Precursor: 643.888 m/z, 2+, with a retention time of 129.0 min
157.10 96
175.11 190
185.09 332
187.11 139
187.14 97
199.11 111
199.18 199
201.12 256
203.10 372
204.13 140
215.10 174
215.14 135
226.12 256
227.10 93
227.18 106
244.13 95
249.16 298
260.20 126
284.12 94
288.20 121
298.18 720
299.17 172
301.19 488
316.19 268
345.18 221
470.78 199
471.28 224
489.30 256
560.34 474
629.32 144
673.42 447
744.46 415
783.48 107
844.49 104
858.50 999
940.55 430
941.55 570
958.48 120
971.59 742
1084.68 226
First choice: TTILNAIAGTALK, probability 99%
Molecular formula: C57H103N15O18
Share of listed intensity explained: 58%
Taxon: Aquifex aeolicus
Fragment annotation: 858.50: y9, 971.59: y10, 298.18: b3-H2O, 560.34: y6, 673.42: y7, 744.46: y8, 203.10: b2, 185.09: b2-H2O, 316.19: b3, 489.30: y5, 1084.68: y11, 199.18: internal-IL-CO, 175.11: a2, 299.17: internal-LNA, 215.14: internal-TI, 260.20: y2, 227.18: internal-IL, 187.14: internal-TI-CO

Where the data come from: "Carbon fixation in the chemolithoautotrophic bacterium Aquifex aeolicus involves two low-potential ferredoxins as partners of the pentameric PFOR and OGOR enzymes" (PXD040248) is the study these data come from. Species sampled: Aquifex aeolicus. The sample: strain: VF5; material: cells; medium: SME mineral medium with thiosulfate under H2/CO2; time: late exponential phase; extract: total protein extract (5% SDS), S-Trap digestion. Proteins were cut into peptides with trypsin. Measured on Q Exactive (HCD).